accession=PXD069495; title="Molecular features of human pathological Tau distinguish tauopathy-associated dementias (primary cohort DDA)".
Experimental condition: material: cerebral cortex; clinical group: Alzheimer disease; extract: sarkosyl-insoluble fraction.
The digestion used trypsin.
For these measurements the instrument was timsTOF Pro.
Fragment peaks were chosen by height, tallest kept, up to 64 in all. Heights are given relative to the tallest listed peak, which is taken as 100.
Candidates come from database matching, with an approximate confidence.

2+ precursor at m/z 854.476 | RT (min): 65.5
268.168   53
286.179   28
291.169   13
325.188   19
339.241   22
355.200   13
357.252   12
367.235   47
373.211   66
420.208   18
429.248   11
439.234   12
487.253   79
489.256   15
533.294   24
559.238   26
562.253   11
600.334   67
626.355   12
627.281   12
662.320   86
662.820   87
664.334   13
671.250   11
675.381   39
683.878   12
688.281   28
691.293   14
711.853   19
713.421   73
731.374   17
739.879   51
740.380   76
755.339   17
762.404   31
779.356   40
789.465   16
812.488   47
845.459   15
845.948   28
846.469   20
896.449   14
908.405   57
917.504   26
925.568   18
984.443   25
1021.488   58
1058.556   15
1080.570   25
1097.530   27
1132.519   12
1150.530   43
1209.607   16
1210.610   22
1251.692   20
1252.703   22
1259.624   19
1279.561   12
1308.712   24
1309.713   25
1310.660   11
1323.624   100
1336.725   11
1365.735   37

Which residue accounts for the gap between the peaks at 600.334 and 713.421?
The distance between the peaks is 113.087, which fits the residue mass of leucine or isoleucine (L/I), 113.084.

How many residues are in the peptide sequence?
17 amino acid residues.

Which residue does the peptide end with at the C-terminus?
K = lysine.

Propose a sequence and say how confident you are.
LASAGGPDNLVLLNPEK
P(correct): 99%

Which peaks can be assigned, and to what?
mz,ion
325.188,b4-H2O
355.200,y3-H2O
373.211,y3
439.234,b6-H2O
487.253,y4
600.334,y5
626.355,y11++
713.421,y6
762.404,y15++
812.488,y7
845.459,prec-H2O++
845.948,prec-NH3++
896.449,b10
925.568,y8
1251.692,y11
1252.703,y11 isotope
1308.712,y12
1309.713,y12 isotope
1365.735,y13

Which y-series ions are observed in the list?
y3, y4, y5, y6, y7, y8, y11, y12, y13 and y15.

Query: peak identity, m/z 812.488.
m/z 812.488: y7, the last 7 residues (VLLNPEK), charge 1+.